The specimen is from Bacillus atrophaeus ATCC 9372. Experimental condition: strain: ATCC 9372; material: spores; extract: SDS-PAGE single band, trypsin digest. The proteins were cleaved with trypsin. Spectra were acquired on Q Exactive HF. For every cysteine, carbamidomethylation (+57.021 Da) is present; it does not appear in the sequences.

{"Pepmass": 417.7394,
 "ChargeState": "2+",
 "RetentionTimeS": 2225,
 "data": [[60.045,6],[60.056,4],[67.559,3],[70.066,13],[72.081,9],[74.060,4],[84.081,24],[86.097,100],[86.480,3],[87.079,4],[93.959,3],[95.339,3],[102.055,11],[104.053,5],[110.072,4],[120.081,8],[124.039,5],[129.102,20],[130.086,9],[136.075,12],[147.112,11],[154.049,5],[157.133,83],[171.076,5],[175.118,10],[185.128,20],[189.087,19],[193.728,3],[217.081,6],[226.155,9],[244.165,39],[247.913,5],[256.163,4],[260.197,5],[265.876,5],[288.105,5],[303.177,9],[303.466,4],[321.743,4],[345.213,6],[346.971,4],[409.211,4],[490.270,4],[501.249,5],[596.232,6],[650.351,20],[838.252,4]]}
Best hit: AIAAYTPK (confidence 99%)
Modifications: none
Molecular formula: C39H63N9O11
Monoisotopic mass: 833.4647 Da
Precursor error: -0.5 ppm
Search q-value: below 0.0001
Protein: Protein translocase subunit SecA (secA, A0ABM5M1H7)
Position in protein: 638-645
Protein's organism: Bacillus atrophaeus
Precursor neutral mass: 833.464 Da
Stretches of unproven order: A1-I2, A4-Y5
Assigned peaks: 70.066 [Imm-P] | 74.060 [Imm-T] | 84.081 [Imm-K-NH3] | 86.097 [Imm-L/I] | 129.102 [y(1)-H2O] | 130.086 [y(1)-NH3] | 136.075 [Imm-Y] | 147.112 [y(1)] | 157.133 [a(2)] | 185.128 [b(2)] | 226.155 [y(2)-H2O] | 244.165 [y(2)] | 256.163 [b(3)] | 345.213 [y(3)] | 490.270 [b(5)] | 650.351 [y(6)]